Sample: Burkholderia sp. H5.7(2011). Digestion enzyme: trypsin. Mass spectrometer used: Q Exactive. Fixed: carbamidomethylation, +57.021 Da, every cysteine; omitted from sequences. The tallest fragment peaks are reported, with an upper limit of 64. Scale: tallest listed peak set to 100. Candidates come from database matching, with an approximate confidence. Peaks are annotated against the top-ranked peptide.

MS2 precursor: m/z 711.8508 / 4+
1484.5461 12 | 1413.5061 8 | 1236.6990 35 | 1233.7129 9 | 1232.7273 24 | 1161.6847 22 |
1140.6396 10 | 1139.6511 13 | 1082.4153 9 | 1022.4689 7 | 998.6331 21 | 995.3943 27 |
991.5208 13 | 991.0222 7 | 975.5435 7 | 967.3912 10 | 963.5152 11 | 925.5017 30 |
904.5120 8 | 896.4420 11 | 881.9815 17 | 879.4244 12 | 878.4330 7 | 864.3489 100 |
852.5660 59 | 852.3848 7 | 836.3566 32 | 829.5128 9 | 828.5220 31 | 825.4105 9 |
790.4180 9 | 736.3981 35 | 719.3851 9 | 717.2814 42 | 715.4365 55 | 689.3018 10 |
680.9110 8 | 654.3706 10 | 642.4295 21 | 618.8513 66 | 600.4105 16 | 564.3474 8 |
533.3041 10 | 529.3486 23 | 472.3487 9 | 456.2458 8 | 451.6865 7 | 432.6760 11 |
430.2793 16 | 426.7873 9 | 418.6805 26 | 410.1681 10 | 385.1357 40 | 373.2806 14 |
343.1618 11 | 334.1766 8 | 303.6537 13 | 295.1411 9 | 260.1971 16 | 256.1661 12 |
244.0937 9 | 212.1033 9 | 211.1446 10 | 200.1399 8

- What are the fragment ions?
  {"y(2)": 260.20, "y(3)": 373.28, "y(4)": 472.35, "y(5)": 600.41, "y(6)": 715.44, "y(7)": 828.52, "y(9)": 998.63, "y(10)": 1161.68, "y(11)": 1232.73, "y(12)^2+": 680.91, "y(16)^2+": 881.98, "y(17)^2+": 925.50, "y(18)^2+": 991.02, "b(6)": 717.28, "b(7)": 864.35, "b(7)^2+": 432.68, "b(8)": 995.39, "b(9)": 1082.42, "b(12)": 1413.51, "b(13)": 1484.55, "a(7)": 836.36, "a(8)": 967.39, "AK internal": 200.14, "DQ internal": 244.09, "YGL internal": 334.18, "DQV internal": 343.16, "IDQV internal": 456.25, "y(18)^2+ isotope": 991.52}

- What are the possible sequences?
  DTDRDNFMSSEDAKAYGLIDQVLLK
Match probability: 99%

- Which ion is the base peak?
  m/z 864.3489 corresponds to b(7), i.e. the first 7 residues (DTDRDNF), charge 1+.

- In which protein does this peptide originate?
  ATP-dependent Clp protease proteolytic subunit (clpP, A0A125BKY4, Burkholderia ubonensis), residues 191 to 215.